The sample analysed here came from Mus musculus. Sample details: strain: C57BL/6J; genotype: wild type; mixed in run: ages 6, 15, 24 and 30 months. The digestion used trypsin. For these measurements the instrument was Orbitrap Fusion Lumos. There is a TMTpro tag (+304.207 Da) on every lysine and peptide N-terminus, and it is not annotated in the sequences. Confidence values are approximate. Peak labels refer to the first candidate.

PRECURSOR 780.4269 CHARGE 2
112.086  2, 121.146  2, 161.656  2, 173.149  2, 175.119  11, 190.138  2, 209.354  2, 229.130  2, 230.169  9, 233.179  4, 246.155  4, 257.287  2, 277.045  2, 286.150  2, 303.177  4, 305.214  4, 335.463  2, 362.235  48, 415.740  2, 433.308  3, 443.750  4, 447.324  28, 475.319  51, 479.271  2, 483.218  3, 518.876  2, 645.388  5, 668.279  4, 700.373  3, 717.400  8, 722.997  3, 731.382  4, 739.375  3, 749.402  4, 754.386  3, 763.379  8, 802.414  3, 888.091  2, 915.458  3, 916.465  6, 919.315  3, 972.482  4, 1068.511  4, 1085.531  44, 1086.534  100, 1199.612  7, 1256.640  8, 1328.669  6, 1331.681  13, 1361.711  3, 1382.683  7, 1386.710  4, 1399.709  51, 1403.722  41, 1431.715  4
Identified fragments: 175.119 = y1 +R, 246.155 = y2 +A, 303.177 = y3 +G, 731.382 = y9, 802.414 = y10 +A, 915.458 = y11 +P(+15.99), 972.482 = y12 +G, 1085.531 = y13 +P(+15.99), 362.235 = b1 +G, 475.319 = b2 +I, 645.388 = b4 +P(+15.99)G, 229.130 = y2-NH3, 286.150 = y3-NH3, 1068.511 = y13-NH3, 447.324 = a2, 483.218 = int P(+15.99)GP(+15.99)AGA, 112.086 = immonium R-NH3, 305.214 = intact tag
Leading candidate: GIP(+15.99)GP(+15.99)AGAAGATGAR
Est. probability: 90%
Elemental formula: C59[13C]7H111N19[15N]2O22 | Share of listed intensity explained: 41% | Neutral mass: 1558.839 Da